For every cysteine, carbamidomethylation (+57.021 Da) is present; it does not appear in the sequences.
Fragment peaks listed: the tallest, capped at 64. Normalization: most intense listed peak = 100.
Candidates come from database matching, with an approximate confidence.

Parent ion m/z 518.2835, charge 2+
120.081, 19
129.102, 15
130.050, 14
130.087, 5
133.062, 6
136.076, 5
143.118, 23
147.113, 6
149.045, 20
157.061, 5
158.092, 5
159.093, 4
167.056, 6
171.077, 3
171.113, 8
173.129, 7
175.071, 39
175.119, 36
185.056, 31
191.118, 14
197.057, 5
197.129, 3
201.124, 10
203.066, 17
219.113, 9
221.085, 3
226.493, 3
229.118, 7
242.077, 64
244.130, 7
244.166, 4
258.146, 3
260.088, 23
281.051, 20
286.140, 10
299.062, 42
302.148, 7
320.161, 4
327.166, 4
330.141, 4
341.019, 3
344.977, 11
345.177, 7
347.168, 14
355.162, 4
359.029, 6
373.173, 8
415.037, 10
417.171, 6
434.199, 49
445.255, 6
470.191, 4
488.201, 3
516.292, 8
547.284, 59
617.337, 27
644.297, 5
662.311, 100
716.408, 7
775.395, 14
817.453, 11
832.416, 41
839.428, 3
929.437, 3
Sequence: AFTVTAAQAR, confident
PTMs: none | Elemental formula: C45H74N14O14 | Monoisotopic mass: 1034.5509 Da | Error: +1.5 ppm | Explained intensity: 16% | Bonds covered: 6 of 9 | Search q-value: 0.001
Fragment annotation: y1 175.12, y4 445.26, y5 516.29, y6 617.34, y7 716.41, y8 817.45, b2 219.11, b3 320.16, y1-NH3 158.09, b3-H2O 302.15, a2 191.12, imm F 120.08

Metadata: Species sampled: Sporothrix sp. Enzyme used for proteolysis: trypsin. The instrument was Orbitrap Exploris 480, and the fragmentation method was HCD.